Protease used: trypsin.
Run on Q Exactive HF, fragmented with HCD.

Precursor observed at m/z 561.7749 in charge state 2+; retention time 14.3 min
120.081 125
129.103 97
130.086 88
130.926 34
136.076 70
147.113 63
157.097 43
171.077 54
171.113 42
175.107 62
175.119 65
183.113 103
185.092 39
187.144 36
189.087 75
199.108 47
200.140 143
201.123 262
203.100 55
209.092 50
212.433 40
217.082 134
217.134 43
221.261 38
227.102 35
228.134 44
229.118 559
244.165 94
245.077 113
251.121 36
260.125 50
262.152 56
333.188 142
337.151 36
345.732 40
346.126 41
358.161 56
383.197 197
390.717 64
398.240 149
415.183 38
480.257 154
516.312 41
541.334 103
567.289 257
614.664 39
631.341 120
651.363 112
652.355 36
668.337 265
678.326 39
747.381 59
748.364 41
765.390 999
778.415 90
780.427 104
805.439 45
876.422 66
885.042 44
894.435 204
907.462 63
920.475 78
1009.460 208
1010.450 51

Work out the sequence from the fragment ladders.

Precursor: m/z 561.7749; charge: 2+; neutral mass: 1121.535 Da.

Beginning at water plus a proton (19.018), read the y ions from the C-terminus:
y1 175.119: +156.101 = R
y2 262.152: +87.033 = S
y3 333.188: +71.036 = A
y4 480.257: +147.069 = F
y5 567.289: +87.032 = S
y6 668.337: +101.048 = T
y7 765.390: +97.053 = P
y8 894.435: +129.045 = E
y9 1009.460: +115.025 = D
Spacing between the final y ion and MH+: 113.08 = L/I

From a start of one proton (1.007), the b ions read from the N-terminal end:
b2 229.118: +228.111 = possibly D + L/I, or E + V, or M + P (order not shown)
b3 358.161: +129.043 = E

Match: LDEPTSFASR, calculated mass 1121.535 Da. Caveat: nothing in these steps tells L from I.

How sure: 99%
Assigned peaks:
y(1) +R	175.12
y(2) +S	262.15
y(3) +A	333.19
y(4) +F	480.26
y(5) +S	567.29
y(6) +T	668.34
y(7) +P	765.39
y(7) 2+	383.20
y(8) +E	894.44
y(9) +D	1009.46
b(2) +LD	229.12
b(3) +E	358.16
y(7)-H2O	747.38
y(7)-NH3	748.36
y(8)-H2O	876.42
a(2)	201.12
internal TS-H2O	171.08
internal PT-CO	171.11
internal TS	189.09
internal PT	199.11
internal EP-H2O	209.09
internal DE-CO	217.08
internal EP	227.10
internal DE	245.08
internal EPTS	415.18
imm(F)	120.08